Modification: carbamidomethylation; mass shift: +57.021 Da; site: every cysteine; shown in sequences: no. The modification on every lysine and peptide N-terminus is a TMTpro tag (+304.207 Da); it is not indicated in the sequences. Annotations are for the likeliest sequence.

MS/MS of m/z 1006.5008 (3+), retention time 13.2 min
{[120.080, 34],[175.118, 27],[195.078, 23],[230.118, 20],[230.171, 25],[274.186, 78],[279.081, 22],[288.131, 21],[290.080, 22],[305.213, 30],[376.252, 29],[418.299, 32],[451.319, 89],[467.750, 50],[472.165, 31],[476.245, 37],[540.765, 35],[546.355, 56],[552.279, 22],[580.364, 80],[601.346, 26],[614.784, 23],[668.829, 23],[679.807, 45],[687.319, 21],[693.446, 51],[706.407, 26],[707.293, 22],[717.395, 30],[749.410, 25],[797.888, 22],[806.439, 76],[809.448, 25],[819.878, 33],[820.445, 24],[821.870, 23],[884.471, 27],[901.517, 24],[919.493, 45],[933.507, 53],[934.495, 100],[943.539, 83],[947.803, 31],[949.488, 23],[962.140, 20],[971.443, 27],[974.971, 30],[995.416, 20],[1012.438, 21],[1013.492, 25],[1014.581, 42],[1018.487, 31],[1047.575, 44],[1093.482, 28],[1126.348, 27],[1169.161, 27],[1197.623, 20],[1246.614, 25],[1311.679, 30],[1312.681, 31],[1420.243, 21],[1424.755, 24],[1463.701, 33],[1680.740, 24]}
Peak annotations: 175.118 y1; 274.186 y2; 476.245 y4; 717.395 y6; 901.517 y8; 1197.623 y11; 1311.679 y12; 1424.755 y13; 418.299 b1; 546.355 b2; 806.439 b4; 934.495 b6; 1047.575 b7; 884.471 y8-NH3; 305.213 intact tag; 1312.681 y12 M+1
Assignment: LQMEAGLCEEQLNQAD(-h2o)ALLQSDVR 0.85 or none of these 0.15
PTMs: dehydration on D16
Calculated mass: 3016.4919 Da
Precursor error: -3.7 ppm
Protein: Plectin (PLEC, Q15149)
Residues: 538-561
Species: Homo sapiens
Precursor neutral mass: 3016.481 Da
Residues the ladder does not order: M3-E4, A5-G6, C8-Q11, Q14-D16, A17-L18, L19-Q20, S21-D22

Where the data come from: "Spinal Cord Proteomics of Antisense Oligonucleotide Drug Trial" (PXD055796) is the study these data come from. Derived from Homo sapiens. Experimental condition: run type: fraction series; material: spinal cord tissue; extract: high-pH reversed-phase peptide fraction; fraction: 56. Proteolytic enzyme: trypsin. Spectra from Orbitrap Astral, fragmentation method HCD.